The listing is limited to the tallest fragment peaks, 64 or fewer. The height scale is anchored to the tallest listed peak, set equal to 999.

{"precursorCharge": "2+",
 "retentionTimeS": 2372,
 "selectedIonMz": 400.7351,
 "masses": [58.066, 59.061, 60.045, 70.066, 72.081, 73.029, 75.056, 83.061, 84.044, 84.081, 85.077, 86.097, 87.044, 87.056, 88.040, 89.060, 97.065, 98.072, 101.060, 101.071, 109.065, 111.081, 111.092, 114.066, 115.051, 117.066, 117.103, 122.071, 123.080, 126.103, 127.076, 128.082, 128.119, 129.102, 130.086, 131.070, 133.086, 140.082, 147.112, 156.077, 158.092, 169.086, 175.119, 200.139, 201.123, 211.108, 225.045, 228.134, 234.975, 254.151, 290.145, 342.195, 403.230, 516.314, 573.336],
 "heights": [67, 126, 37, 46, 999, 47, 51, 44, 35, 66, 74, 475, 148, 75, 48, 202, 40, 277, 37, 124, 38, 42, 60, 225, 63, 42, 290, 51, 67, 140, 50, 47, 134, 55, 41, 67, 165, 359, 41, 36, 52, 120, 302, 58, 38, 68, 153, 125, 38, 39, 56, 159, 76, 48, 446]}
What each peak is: 175.119 -> y(1), 290.145 -> y(2), 403.230 -> y(3), 516.314 -> y(4), 573.336 -> y(5), 228.134 -> b(2), 158.092 -> y(1)-NH3, 342.195 -> y(6)-H2O++, 211.108 -> b(2)-NH3, 200.139 -> a(2), 72.081 -> imm V, 84.044 -> imm Q-NH3, 86.097 -> imm L/I, 88.040 -> imm D, 101.071 -> imm Q
Match: VQGIIDR
ID confidence: long shot, 30%
Not ruled out: VQGLLDR, long shot, 30%; VQGLIDR, long shot, 30%
Observed mass: 799.456 Da

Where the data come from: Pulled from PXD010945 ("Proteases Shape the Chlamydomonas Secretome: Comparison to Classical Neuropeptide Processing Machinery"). Species: Chlamydomonas reinhardtii. The digesting enzyme was trypsin. Analysis was carried out on Orbitrap Fusion.